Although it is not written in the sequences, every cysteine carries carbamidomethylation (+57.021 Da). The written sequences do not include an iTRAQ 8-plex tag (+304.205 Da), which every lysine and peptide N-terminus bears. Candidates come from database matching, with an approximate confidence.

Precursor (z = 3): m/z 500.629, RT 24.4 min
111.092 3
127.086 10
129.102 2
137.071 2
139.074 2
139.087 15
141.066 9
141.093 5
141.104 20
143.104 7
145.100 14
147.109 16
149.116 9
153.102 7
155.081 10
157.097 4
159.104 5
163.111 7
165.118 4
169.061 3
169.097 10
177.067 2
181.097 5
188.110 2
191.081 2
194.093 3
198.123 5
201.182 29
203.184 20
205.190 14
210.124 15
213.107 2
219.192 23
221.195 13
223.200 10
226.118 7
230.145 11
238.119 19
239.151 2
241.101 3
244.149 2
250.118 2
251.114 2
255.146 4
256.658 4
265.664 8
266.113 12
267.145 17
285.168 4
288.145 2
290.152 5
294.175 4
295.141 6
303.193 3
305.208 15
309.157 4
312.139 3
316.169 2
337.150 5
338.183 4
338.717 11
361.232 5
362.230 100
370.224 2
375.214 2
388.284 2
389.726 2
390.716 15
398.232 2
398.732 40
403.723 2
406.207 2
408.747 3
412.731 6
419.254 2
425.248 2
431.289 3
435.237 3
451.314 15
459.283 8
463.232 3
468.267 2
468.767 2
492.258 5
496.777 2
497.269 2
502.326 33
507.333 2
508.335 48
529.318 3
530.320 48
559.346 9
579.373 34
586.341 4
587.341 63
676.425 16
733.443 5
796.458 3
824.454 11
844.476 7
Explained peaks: {"b1": 362.230, "b4": 587.341, "y2": 508.335, "b3": 530.320, "y3": 579.373, "a3": 502.326, "int(GPT(-h2o))": 238.119, "y4": 676.425, "y1": 451.314, "whole tag": 305.208, "y4 2+": 338.717, "b7": 824.454, "int(GP)": 155.081, "int(PA)": 169.097, "int(GP-CO)": 127.086, "int(T(-h2o)G)": 141.066, "a4": 559.346, "b2": 459.283, "int(PT(-h2o)-CO)": 153.102, "int(PAG)": 226.118, "int(PT(-h2o))": 181.097, "y5": 733.443, "a7": 796.458, "y6 2+": 408.747, "a2": 431.289, "int(PAGPT(-h2o))": 406.207}
Peptide: GPAGPT(-h2o)GPAGK - probable, 90%
PTMs: dehydration on T6
Elemental formula: C53[13C]14H110N18[15N]2O18
Matched intensity: 51%
Residues whose order the peaks leave open: none

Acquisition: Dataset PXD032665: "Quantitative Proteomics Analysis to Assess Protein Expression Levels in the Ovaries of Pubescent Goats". Sample species: Capra hircus. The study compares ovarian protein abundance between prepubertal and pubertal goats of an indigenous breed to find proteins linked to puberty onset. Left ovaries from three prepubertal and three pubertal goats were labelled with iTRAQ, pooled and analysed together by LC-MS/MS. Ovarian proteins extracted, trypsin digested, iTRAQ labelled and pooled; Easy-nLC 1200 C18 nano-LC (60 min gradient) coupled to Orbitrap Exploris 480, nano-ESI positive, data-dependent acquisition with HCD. The digesting enzyme was trypsin.